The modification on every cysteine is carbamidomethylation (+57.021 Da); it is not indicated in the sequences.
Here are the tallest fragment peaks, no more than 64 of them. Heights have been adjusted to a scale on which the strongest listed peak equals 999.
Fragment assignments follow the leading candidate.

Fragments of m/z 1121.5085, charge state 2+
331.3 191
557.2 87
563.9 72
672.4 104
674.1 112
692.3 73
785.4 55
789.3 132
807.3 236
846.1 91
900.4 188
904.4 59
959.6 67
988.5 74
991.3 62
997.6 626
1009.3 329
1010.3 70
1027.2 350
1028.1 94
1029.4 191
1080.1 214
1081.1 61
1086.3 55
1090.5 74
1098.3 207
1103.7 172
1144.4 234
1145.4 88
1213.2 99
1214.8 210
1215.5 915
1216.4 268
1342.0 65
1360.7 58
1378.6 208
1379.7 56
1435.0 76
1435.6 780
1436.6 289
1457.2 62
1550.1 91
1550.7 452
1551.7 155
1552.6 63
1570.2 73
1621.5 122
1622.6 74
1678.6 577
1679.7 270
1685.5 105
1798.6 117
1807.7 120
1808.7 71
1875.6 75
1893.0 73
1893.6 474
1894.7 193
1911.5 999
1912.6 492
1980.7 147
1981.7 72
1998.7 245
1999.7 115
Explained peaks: b17 at 1911.5; y11 at 1215.5; y13 at 1435.6; y18++ at 997.6; y16 at 1678.6; b17 isotope at 1912.6; b17-H2O at 1893.6; y14 at 1550.7; b9 at 1027.2; b9-H2O at 1009.3; y13 isotope at 1436.6; y16 isotope at 1679.7; y11 isotope at 1216.4; b18 at 1998.7; b7 at 807.3; y10 at 1144.4; b10-H2O at 1080.1; y12 at 1378.6; b10 at 1098.3; b17-H2O isotope at 1894.7; y3 at 331.3; y9 at 1029.4; y8 at 900.4; y14 isotope at 1551.7; b18-H2O at 1980.7; b7-H2O at 789.3; y15 at 1621.5; y17 at 1807.7; b16 at 1798.6; b18 isotope at 1999.7; b6-H2O at 674.1; b15 at 1685.5; y6 at 672.4; b11 at 1213.2; b9 isotope at 1028.1; b8-H2O at 846.1; y10 isotope at 1145.4; y5 at 557.2; y18-H2O++ at 988.5; y15 isotope at 1622.6; b6 at 692.3; b18-H2O isotope at 1981.7; y17 isotope at 1808.7; b9-H2O isotope at 1010.3; b13 at 1457.2; b10-H2O isotope at 1081.1; y17++ at 904.4; y12-H2O at 1360.7; y12 isotope at 1379.7; y7 at 785.4
Plausible peptides:
* FTWEGADGYADEDLDLISPK, probability 0.99
Formula: C101H144N22O36
Calculated monoisotopic mass: 2241.0114 Da
Precursor mass error: -4.0 ppm
Bond coverage: 17 of 19
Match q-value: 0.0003
From protein: Os05g0188100 protein (Os05g0188100, A0A8J8XYV4)
Measured neutral mass: 2241.002 Da
Residues the ladder does not order: F1-T2, P19-K20

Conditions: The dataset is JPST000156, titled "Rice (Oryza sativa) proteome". Origin (species): Oryza sativa. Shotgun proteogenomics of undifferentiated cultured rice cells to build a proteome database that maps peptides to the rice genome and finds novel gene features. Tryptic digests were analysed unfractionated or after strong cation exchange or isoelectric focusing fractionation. Sample conditions: material: undifferentiated cultured cells; extract: tryptic digest; fraction: IEF fraction 1. Protein digestion was performed with trypsin. MS used: LTQ Orbitrap. The fragment scans are low resolution (about ±0.5 m/z).